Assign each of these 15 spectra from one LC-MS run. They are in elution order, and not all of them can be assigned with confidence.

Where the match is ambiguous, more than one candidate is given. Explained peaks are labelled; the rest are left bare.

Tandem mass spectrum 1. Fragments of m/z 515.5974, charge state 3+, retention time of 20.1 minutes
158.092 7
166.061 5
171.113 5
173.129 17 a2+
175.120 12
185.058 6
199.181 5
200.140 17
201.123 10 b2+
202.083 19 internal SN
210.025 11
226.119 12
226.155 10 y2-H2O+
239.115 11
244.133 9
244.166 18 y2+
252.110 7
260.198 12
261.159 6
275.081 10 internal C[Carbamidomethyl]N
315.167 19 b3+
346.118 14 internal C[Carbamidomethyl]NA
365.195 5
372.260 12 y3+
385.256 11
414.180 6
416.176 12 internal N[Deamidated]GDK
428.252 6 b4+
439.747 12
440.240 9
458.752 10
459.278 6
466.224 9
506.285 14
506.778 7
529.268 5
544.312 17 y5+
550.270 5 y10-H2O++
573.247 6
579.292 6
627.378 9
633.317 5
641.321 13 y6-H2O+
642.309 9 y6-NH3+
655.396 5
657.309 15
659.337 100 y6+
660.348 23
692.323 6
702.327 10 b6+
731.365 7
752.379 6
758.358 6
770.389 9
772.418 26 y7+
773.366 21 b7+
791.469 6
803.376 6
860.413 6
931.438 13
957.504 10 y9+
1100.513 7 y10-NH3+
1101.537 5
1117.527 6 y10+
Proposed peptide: ISNIC[Carbamidomethyl]NAIN[Deamidated]GDKPK, confident, 98%
Mods: carbamidomethylation on C5 and deamidation on N9
Chemical formula: C64H109N19O23S
Theoretical neutral mass: 1543.7664 Da
Order taken from the database: I1-S2, G10-D11, P13-K14

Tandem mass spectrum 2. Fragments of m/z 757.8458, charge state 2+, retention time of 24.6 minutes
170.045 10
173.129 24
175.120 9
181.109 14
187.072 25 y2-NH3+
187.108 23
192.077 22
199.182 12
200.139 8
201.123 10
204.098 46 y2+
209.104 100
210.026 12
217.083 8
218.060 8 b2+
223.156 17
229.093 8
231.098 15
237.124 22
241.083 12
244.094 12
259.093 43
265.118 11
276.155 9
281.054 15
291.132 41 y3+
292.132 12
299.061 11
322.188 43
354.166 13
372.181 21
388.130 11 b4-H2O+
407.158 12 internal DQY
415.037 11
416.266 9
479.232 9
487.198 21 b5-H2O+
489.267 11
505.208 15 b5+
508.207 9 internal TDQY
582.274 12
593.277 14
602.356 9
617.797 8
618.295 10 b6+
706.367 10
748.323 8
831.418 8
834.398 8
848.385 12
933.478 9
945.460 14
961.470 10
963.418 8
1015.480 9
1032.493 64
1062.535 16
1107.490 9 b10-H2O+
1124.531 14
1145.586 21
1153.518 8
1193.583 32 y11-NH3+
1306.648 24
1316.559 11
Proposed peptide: C[Carbamidomethyl]GSTVITDQYVSGQ, fairly confident, 90%
Mods: carbamidomethylation on C1
Chemical formula: C62H99N17O25S
Theoretical neutral mass: 1513.6719 Da
Order taken from the database: C1-G2, S3-V5, T7-V11, G13-Q14

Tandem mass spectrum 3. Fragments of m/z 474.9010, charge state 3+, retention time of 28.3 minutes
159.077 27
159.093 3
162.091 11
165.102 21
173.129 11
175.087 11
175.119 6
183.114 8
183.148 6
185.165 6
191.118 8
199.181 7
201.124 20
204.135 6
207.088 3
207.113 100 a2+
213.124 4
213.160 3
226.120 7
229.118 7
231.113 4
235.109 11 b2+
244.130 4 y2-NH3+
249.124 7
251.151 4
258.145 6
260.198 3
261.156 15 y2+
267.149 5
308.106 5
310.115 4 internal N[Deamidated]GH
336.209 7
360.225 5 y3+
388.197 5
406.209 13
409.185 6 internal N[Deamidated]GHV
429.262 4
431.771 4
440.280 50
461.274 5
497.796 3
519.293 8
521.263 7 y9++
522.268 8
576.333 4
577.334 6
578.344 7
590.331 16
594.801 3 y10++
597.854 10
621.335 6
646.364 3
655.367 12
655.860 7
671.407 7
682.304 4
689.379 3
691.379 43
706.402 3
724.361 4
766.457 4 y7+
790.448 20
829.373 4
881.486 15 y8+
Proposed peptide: SFFC[Carbamidomethyl]N[Deamidated]GHVLVNK, leaning, 80%

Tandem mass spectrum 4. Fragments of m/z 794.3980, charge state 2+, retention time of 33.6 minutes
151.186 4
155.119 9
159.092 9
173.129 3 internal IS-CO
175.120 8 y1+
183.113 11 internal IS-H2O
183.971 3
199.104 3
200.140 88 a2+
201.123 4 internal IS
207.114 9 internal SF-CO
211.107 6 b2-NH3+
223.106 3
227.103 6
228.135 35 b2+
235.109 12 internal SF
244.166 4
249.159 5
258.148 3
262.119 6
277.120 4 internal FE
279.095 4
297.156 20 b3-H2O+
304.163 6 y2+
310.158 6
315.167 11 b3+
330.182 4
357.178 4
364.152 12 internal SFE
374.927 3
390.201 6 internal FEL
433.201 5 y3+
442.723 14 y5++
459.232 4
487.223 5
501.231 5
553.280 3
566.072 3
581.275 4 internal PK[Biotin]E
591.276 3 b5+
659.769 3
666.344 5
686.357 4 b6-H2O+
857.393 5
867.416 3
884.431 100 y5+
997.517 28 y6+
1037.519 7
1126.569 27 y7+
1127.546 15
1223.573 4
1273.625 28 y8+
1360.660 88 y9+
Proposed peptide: NISFELPK[Biotin]EER, fairly confident, 90%
Mods: biotinylation on K8
Chemical formula: C70H110N18O22S
Theoretical neutral mass: 1586.7763 Da
Order taken from the database: N1-I2, P7-K8

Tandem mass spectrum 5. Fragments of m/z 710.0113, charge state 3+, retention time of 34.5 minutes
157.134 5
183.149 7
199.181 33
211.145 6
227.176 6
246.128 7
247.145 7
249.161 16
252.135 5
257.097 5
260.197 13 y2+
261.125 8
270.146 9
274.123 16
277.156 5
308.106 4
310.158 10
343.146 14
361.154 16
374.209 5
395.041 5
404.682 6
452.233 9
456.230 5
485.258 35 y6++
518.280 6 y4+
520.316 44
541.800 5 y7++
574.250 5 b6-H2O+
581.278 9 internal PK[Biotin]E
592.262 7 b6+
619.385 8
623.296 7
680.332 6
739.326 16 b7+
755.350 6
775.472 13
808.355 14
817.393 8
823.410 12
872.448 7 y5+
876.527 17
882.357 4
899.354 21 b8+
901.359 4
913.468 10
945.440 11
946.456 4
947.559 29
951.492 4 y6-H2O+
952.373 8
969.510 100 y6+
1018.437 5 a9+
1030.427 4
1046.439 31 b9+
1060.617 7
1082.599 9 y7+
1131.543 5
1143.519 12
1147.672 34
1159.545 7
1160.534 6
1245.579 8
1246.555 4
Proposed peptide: KSSDSSFC[Carbamidomethyl]FLPK[Biotin]EELK, fairly confident, 90%
Mods: carbamidomethylation on C8 and biotinylation on K12
Chemical formula: C94H146N22O30S2
Theoretical neutral mass: 2127.0017 Da
Order taken from the database: K1-S6, L15-K16

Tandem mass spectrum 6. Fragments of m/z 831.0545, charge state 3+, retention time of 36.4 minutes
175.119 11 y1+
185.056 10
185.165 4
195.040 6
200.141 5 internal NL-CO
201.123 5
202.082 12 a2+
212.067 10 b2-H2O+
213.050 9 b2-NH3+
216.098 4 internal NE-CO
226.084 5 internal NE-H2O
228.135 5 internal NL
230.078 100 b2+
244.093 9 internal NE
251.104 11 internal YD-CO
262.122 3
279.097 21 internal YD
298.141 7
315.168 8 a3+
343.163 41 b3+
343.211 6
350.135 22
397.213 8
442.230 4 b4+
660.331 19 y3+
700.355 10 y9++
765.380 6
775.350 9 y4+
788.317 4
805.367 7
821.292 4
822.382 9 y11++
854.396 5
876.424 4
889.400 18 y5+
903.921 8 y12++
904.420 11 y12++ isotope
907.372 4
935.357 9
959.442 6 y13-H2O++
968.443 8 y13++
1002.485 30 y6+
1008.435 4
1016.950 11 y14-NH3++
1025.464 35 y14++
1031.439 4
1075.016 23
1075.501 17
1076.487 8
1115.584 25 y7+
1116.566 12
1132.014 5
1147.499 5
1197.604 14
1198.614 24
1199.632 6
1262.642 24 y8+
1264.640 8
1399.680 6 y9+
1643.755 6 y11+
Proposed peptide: DNLVNEYDEHFILNDK[Biotin]MR, fairly confident, 90%
Mods: biotinylation on K16
Chemical formula: C108H163N29O35S2
Theoretical neutral mass: 2490.1308 Da
Order taken from the database: D1-N2, D8-E9, K16-M17

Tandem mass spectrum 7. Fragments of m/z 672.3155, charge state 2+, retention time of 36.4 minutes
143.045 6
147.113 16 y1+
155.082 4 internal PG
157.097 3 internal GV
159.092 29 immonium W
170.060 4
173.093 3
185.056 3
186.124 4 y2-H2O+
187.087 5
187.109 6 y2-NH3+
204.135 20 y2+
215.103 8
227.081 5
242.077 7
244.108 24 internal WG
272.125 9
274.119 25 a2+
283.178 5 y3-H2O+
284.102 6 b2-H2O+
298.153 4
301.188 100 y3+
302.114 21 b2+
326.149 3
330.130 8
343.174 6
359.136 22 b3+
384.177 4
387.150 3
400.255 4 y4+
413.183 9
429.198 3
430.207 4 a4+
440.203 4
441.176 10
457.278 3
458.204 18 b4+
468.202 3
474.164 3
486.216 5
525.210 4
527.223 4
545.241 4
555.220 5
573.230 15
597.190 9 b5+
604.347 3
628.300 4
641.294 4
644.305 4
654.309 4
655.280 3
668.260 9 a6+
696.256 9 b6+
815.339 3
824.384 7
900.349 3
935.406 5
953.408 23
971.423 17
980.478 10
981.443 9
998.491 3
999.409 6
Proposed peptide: DWGVDVFTVPGK, carrying an aluminium ion in place of three protons (+23.958 Da) at an undetermined site, fairly confident, 90%

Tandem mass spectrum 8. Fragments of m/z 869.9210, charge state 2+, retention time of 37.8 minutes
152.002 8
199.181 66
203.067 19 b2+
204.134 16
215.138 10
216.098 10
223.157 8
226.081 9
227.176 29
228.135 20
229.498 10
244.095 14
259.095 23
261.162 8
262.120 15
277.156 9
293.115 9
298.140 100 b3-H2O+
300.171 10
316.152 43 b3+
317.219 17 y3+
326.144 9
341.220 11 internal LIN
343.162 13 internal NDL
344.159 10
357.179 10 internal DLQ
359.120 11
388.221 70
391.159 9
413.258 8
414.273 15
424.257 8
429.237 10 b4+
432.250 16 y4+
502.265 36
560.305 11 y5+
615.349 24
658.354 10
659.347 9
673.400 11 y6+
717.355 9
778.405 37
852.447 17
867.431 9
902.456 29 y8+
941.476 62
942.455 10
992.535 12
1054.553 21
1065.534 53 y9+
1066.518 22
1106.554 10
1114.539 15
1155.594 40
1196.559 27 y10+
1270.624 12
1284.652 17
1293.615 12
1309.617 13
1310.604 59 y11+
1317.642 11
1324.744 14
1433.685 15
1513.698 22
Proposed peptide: DSLINMYNDLQN[Deamidated]GLK, confident, 98%
Mods: deamidation on N12
Chemical formula: C74H119N19O27S
Theoretical neutral mass: 1737.8244 Da
Order taken from the database: D1-S2, N8-D9, G13-K15

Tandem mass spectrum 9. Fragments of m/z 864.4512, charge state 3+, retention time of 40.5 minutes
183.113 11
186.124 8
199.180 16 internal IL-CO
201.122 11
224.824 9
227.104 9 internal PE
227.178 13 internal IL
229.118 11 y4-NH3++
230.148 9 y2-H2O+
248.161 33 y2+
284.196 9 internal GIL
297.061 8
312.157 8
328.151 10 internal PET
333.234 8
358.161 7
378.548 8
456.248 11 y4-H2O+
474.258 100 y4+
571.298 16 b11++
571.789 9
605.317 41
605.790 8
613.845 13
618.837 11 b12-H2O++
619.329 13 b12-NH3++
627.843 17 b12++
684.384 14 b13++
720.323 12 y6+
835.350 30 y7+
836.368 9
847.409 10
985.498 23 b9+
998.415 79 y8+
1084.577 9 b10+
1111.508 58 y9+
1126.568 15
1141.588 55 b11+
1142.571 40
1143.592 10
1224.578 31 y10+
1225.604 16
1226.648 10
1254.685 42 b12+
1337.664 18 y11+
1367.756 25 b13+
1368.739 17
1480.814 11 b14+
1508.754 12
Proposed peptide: KLN[Deamidated]GTLDQNVGILILYDDMPETK, leaning, 70% or KLNGTLDQN[Deamidated]VGILILYDDMPETK, doubtful, 20%

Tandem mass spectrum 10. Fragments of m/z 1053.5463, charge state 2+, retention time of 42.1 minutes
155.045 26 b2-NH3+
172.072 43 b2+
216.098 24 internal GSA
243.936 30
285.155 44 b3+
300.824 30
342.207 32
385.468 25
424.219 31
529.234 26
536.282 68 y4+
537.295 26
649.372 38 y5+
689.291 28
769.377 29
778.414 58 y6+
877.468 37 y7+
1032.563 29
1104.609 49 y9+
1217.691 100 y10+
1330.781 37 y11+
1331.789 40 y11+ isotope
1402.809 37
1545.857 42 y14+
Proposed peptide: GNIC[Carbamidomethyl]DGSAILNLVEINQFK isolated at M+1, confident, 99%
Mods: carbamidomethylation on C4
Chemical formula: C91H149N25O30S
Theoretical neutral mass: 2104.0623 Da
Order taken from the database: G1-N2, C4-D5, G6-A8, N11-L12, N16-K19

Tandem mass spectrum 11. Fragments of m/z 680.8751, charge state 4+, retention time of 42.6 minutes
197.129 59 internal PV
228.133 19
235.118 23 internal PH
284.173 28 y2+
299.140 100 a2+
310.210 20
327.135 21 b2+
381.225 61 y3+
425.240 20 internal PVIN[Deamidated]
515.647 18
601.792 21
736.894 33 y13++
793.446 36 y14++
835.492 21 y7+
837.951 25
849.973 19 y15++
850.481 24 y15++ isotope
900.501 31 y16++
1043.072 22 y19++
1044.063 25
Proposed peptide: YYPVIN[Deamidated]GITLLGDHSQIDLLLPHK, fairly confident, 90%
Mods: deamidation on N6
Chemical formula: C127H198N30O36
Theoretical neutral mass: 2719.4585 Da
Order taken from the database: P3-I5, N6-I8, G12-I17, D18-L21, H23-K24

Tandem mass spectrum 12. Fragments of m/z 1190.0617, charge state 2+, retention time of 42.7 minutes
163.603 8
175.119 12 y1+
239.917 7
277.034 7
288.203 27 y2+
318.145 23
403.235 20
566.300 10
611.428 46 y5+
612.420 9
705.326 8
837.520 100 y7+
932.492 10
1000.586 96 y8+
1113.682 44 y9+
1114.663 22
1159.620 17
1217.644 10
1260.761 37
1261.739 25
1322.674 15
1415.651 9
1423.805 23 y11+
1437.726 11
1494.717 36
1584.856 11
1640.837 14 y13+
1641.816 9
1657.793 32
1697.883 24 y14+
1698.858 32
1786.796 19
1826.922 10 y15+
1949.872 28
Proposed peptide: SSFDDEGGC[Carbamidomethyl]YFIYPEPLILR isolated at M+1, confident, 99%
Mods: carbamidomethylation on C9
Chemical formula: C109H156N24O34S
Theoretical neutral mass: 2377.0936 Da
Order taken from the database: S1-D5, G8-C9, Y10-F11, P14-E15, P16-I18

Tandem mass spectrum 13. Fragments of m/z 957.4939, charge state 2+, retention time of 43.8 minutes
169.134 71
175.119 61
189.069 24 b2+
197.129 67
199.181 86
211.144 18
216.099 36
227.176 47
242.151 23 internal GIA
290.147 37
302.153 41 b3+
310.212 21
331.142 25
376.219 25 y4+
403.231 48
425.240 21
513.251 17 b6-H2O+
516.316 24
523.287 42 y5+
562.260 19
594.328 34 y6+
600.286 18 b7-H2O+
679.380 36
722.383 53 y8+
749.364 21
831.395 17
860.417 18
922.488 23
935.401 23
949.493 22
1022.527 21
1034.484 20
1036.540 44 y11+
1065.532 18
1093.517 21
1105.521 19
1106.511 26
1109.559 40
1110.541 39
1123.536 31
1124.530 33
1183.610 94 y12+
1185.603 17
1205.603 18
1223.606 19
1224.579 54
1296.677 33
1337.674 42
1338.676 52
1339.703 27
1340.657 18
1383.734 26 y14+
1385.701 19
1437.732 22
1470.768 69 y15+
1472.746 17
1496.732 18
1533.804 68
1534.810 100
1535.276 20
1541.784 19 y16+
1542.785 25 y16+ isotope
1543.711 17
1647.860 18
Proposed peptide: MGIAASSIFSNLGAAFGTAK, confident, 99%
Mods: none
Chemical formula: C85H136N22O26S
Theoretical neutral mass: 1912.9717 Da
Order taken from the database: M1-G2, S7-I8, S10-L12, G13-A14, G17-K20

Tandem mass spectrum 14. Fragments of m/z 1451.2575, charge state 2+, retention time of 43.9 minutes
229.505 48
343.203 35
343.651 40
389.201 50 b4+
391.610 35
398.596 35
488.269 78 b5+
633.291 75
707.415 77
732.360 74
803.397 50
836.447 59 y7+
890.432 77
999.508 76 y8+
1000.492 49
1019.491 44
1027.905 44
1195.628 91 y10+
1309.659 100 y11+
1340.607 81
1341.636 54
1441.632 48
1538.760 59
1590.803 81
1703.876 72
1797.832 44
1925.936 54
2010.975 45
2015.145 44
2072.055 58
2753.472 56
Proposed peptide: STSLVIDIGYNSLDINPVYEGYVLQK isolated at M+1, fairly confident, 90%
Mods: none
Chemical formula: C132H206N30O43
Theoretical neutral mass: 2899.4855 Da
Order taken from the database: S1-L4, I6-I15, P17-V18, E20-K26

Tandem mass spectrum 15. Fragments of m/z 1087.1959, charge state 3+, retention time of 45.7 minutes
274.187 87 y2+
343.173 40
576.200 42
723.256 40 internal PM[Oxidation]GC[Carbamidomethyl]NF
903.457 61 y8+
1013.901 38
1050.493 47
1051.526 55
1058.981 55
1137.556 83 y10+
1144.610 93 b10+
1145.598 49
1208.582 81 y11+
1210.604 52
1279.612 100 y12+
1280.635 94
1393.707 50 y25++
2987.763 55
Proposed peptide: DKNDILNFAIPM[Oxidation]GC[Carbamidomethyl]NFIAASFIQSADDVR isolated at M+1, fairly confident, 85%
Mods: oxidation on M12 and carbamidomethylation on C14
Chemical formula: C142H220N38O46S2
Theoretical neutral mass: 3257.5485 Da
Order taken from the database: D1-D4, I5-I10, P11-I17, S20-F21, I22-D27, V28-R29

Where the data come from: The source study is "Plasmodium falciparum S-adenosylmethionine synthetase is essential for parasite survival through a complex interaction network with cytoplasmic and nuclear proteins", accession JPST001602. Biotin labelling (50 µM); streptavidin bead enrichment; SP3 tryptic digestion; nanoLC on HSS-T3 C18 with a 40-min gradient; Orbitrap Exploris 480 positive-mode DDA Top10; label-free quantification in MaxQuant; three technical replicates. Sample conditions: organism: Plasmodium falciparum; strain: NF54; extract: streptavidin pull-down of biotinylated proteins; method: nanoLC-MS/MS Orbitrap Exploris 480 DDA positive mode. Digested with trypsin. Note that fragmentation was by HCD.